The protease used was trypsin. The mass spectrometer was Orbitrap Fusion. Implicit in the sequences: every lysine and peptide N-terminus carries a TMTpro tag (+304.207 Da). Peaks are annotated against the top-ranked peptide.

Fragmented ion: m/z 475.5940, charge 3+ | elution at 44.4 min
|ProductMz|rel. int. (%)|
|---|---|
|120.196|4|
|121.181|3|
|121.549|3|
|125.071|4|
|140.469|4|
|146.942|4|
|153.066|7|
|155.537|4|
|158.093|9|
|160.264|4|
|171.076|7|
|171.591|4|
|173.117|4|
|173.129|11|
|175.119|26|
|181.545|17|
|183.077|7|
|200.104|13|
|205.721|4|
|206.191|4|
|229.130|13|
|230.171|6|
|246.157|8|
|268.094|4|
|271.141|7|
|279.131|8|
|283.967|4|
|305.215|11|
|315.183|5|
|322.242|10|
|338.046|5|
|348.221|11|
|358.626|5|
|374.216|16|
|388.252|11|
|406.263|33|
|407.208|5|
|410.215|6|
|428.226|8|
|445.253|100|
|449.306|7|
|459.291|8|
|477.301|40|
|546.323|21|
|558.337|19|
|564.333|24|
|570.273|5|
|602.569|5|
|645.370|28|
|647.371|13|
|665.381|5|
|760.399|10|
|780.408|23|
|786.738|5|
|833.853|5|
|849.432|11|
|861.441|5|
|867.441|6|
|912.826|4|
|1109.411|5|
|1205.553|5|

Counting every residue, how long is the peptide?
Peptide length = 11 residues.

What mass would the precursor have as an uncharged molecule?
Using (m/z − 1.00728) × 3, the mass is 1423.760 Da.

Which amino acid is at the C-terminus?
Arginine, written R.

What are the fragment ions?
158.093 [y1-NH3]; 175.119 [y1]; 200.104 [int(AQ)]; 229.130 [y2-NH3]; 246.157 [y2]; 271.141 [int(AQA)]; 305.215 [cleaved tag]; 374.216 [y3]; 406.263 [b1]; 428.226 [y4-NH3]; 445.253 [y4]; 449.306 [a2]; 459.291 [b2-H2O]; 477.301 [b2]; 546.323 [b3-H2O]; 558.337 [y5]; 564.333 [b3]; 645.370 [y6]; 647.371 [b4-H2O]; 665.381 [b4]; 760.399 [y7]; 780.408 [b5]; 849.432 [b6-H2O]; 861.441 [y8]; 867.441 [b6]

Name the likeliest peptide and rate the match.
TASTN[Deamidated]SIAQAR
Certainty: confident, 99%

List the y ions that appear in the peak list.
y1, y2, y3, y4, y5, y6, y7 and y8.

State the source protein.
Guanine nucleotide-binding protein G(I)/G(S)/G(O) subunit gamma-12 (Gng12, Q9DAS9), residues 5 to 15.